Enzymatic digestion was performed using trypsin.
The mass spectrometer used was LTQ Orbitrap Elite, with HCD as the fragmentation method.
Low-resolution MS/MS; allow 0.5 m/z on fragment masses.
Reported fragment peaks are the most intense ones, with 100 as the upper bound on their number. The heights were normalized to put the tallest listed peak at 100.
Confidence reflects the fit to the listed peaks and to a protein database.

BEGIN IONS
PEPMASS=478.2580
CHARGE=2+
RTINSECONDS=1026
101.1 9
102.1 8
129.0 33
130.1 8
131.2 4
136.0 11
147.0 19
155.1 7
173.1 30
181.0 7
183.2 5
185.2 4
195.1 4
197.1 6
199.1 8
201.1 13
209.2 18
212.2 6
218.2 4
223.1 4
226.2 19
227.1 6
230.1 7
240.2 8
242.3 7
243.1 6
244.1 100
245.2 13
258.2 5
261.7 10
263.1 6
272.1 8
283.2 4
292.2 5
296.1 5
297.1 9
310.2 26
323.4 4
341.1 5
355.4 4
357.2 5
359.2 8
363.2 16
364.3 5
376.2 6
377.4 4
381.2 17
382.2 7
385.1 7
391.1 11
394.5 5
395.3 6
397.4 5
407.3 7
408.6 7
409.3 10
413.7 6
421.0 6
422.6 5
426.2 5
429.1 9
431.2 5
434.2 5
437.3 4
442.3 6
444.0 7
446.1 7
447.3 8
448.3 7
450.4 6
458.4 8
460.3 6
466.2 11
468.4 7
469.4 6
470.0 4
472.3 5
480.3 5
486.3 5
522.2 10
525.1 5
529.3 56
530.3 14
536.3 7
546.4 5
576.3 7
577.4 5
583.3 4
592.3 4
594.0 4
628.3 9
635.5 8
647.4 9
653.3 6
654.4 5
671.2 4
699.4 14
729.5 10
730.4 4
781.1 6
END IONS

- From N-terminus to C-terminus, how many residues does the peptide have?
  Length: 9 residues.

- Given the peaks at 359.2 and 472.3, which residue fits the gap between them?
  It works out to 113.1, which fits leucine or isoleucine (L/I) (residue mass 113.1).

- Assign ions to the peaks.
  147.0 = y1 | 244.1 = y2 | 359.2 = y3 | 472.3 = y4 | 529.3 = y5 | 628.3 = y6 | 729.5 = y7 | 129.0 = y1-H2O | 226.2 = y2-H2O | 341.1 = y3-H2O | 209.2 = b2-H2O | 310.2 = b3-H2O | 466.2 = b5-H2O | 199.1 = a2 | 530.3 = y5 13C | 730.4 = y7 13C

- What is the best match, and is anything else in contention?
  - EPTVGLDPK 0.99

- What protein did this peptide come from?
  ABC transporter related (Ccel_0295, B8I5A2, Ruminiclostridium cellulolyticum), residues 158 to 166.